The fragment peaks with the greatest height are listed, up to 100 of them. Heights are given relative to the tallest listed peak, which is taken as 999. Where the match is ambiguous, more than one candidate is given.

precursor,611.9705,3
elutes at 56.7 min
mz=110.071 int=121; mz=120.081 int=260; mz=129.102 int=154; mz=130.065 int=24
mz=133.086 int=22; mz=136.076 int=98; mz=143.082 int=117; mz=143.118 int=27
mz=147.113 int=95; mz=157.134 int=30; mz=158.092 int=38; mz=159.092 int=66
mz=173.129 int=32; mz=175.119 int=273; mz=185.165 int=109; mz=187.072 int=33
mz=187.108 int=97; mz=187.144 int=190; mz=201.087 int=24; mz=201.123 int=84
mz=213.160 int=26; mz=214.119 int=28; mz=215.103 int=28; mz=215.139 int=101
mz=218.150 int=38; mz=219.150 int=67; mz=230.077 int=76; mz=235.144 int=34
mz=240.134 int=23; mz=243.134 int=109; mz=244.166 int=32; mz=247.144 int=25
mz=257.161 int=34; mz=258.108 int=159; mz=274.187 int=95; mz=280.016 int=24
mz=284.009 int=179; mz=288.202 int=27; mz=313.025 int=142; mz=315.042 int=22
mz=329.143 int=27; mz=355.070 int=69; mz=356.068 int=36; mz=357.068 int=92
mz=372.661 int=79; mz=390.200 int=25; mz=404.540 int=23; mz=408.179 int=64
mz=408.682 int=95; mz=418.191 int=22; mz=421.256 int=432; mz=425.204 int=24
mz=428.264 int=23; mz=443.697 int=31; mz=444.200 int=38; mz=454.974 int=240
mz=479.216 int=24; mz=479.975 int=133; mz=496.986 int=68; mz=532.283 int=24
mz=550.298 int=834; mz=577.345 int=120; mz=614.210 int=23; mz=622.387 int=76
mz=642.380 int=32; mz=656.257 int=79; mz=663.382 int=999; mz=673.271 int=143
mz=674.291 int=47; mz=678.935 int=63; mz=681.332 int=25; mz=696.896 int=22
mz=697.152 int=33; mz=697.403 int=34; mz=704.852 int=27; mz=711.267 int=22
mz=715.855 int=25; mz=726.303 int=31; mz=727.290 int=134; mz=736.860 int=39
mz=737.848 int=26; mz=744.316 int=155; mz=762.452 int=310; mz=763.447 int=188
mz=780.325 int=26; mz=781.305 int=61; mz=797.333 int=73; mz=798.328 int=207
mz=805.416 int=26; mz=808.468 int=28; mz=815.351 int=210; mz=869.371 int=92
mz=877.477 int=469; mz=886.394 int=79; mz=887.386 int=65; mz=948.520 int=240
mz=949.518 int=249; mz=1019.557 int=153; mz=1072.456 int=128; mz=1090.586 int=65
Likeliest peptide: LSDNNEAAAADVLEFVR, 99%
Mods: none; Calculated mass: 1832.8905 Da; Precursor mass error: -0.4 ppm; Share of listed intensity explained: 67%; Species: Homo sapiens
Fragment assignments: 120.081 F immonium | 143.082 internal AA | 158.092 y1-NH3 | 173.129 a2 | 175.119 y1 | 185.165 internal VL-CO | 187.072 internal AD | 187.108 internal DV-CO | 201.087 internal EA | 201.123 b2 | 213.160 internal VL | 214.119 internal AAA | 215.103 internal DV | 215.139 internal LE-CO | 219.150 internal FV-CO | 230.077 internal DN | 243.134 internal LE | 247.144 internal FV | 257.161 y2-NH3 | 258.108 internal AAD | 274.187 y2 | 329.143 internal AAAD | 390.200 internal LEF | 421.256 y3 | 532.283 y4-H2O | 550.298 y4 | 656.257 b6-NH3 | 663.382 y5 | 673.271 b6 | 726.303 b7-H2O | 727.290 b7-NH3 | 744.316 b7 | 762.452 y6 | 797.333 b8-H2O | 798.328 b8-NH3 | 815.351 b8 | 869.371 b9-NH3 | 877.477 y7 | 886.394 b9 | 948.520 y8 | 949.518 y8 13C | 1019.557 y9 | 1072.456 b11 | 1090.586 y10

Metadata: Source organism: Homo sapiens. Fragmentation was carried out by HCD.